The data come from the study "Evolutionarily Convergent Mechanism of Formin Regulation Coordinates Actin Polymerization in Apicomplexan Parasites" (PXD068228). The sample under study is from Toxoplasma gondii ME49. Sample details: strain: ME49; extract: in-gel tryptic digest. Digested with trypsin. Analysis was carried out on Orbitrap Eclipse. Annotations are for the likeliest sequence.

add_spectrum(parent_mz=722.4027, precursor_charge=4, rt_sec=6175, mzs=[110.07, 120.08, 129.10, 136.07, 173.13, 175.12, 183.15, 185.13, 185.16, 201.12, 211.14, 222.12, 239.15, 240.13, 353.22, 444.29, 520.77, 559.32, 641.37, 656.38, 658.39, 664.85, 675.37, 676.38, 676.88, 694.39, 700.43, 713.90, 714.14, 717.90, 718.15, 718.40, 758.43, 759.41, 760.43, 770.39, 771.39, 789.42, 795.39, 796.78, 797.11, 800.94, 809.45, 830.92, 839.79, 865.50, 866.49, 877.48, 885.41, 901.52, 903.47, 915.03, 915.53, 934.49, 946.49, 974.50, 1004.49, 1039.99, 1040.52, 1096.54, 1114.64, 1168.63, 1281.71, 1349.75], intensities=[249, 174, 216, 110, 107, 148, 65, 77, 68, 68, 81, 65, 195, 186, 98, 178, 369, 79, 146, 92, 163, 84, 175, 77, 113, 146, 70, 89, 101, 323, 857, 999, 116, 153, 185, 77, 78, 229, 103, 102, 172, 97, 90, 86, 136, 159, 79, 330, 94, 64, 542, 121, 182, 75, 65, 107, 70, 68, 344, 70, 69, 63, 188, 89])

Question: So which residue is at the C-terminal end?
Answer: That is arginine (R).

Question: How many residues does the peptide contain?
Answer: The peptide is 25 residues long.

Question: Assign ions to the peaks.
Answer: 110.07 is imm. H; 120.08 is b2-H2O^2; 136.07 is imm. Y; 175.12 is y1; 183.15 is int. PL-CO; 211.14 is int. PL; 239.15 is b2-H2O; 240.13 is b2-NH3; 353.22 is b3-NH3; 444.29 is y4; 520.77 is y9^2; 559.32 is y5; 658.39 is y6; 675.37 is y12^2; 676.38 is b11-H2O^2; 676.88 is b11-NH3^2; 717.90 is parent-H2O^4; 718.15 is parent-NH3^4; 718.40 is parent-NH3^4 M+1; 758.43 is y20^3; 759.41 is y14^2; 760.43 is b13-H2O^2; 789.42 is y7; 796.78 is y21^3; 797.11 is y21^3 M+1; 809.45 is b14-NH3^2; 839.79 is y22^3; 865.50 is b15-H2O^2; 877.48 is y23^3; 903.47 is y8; 915.03 is b16-H2O^2; 915.53 is b16-NH3^2; 1040.52 is y9

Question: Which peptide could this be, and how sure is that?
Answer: QKLEDLIRPLYPAPLVHNMVDAVVR
Certainty: probable

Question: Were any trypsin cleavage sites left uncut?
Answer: 1, on the C-terminal side of K2.

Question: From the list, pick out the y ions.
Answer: y1, y4, y5, y6, y7, y8, y9, y12, y14, y20, y21, y22 and y23.

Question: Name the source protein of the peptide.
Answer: Prenylcysteine oxidase (TGME49_236010, S8ETF6), residues 288 to 312.

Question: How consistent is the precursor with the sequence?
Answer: Using the theoretical m/z of 722.4060, one obtains an error of -4.6 ppm.